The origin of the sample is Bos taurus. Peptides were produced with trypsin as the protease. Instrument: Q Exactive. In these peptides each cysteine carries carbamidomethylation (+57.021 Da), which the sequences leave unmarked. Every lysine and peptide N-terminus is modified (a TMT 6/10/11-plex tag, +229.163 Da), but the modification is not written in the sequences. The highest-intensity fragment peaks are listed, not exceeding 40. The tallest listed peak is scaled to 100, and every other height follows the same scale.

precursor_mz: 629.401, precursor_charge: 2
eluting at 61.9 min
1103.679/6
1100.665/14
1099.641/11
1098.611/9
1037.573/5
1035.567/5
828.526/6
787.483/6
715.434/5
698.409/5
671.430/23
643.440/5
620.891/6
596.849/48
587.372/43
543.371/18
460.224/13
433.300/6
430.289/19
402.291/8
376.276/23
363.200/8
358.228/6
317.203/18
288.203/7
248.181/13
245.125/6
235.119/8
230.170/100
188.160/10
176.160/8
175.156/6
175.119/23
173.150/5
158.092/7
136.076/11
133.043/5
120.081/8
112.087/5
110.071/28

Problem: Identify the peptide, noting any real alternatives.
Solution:
1. SLLQPNK: 99%

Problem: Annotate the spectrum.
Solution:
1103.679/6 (?)
1100.665/14 (?)
1099.641/11 (?)
1098.611/9 (?)
1037.573/5 (?)
1035.567/5 (?)
828.526/6 (?)
787.483/6 (?)
715.434/5 (y4)
698.409/5 (y4-NH3)
671.430/23 (b4)
643.440/5 (a4)
620.891/6 (prec-NH3 2+)
596.849/48 (?)
587.372/43 (y3)
543.371/18 (b3)
460.224/13 (?)
433.300/6 (?)
430.289/19 (b2)
402.291/8 (a2)
376.276/23 (y1)
363.200/8 (?)
358.228/6 (?)
317.203/18 (b1)
288.203/7 (?)
248.181/13 (?)
245.125/6 (?)
235.119/8 (?)
230.170/100 (tag ion)
188.160/10 (?)
176.160/8 (?)
175.156/6 (?)
175.119/23 (?)
173.150/5 (?)
158.092/7 (?)
136.076/11 (?)
133.043/5 (?)
120.081/8 (?)
112.087/5 (?)
110.071/28 (?)